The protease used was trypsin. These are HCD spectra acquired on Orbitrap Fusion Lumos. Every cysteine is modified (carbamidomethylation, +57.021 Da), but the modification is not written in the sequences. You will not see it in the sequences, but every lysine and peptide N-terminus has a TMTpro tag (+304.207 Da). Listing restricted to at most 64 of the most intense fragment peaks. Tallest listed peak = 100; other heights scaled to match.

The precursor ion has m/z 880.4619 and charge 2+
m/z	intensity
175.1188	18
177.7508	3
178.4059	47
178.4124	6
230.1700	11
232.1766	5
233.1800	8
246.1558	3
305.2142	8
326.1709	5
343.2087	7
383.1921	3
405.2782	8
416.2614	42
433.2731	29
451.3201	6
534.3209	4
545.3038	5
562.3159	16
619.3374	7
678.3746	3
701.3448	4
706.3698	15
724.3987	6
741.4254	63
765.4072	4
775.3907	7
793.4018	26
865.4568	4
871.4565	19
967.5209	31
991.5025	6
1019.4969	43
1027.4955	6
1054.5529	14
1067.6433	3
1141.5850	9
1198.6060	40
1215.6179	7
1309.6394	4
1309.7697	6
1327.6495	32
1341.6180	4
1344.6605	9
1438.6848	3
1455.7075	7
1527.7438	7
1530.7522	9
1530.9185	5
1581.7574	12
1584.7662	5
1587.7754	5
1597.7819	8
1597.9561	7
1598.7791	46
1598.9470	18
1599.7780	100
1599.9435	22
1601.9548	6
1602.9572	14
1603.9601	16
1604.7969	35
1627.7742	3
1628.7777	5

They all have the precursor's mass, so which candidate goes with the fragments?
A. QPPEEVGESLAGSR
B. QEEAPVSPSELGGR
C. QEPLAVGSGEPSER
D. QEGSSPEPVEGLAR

Candidate D, QEGSSPEPVEGLAR. Compare the matched b and y ions: 3 for A, 5 for B, 5 for C and 18 for D.

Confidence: 99%
Interpreted peaks:
* 175.1188 = y1+
* 246.1558 = y2+
* 305.2142 = intact tag
* 326.1709 = EPV internal
* 383.1921 = PVEG internal
* 405.2782 = a1+
* 416.2614 = y4+
* 433.2731 = b1+
* 534.3209 = a2+
* 545.3038 = y5+
* 562.3159 = b2+
* 619.3374 = b3+
* 678.3746 = a4+
* 706.3698 = b4+
* 724.3987 = y7-NH3+
* 741.4254 = y7+
* 765.4072 = a5+
* 775.3907 = b5-H2O+
* 793.4018 = b5+
* 871.4565 = precursor-H2O++
* 967.5209 = y9+
* 991.5025 = a7+
* 1019.4969 = b7+
* 1054.5529 = y10+
* 1141.5850 = y11+
* 1198.6060 = y12+
* 1215.6179 = b9+
* 1309.6394 = y13-H2O+
* 1327.6495 = y13+
* 1344.6605 = b10+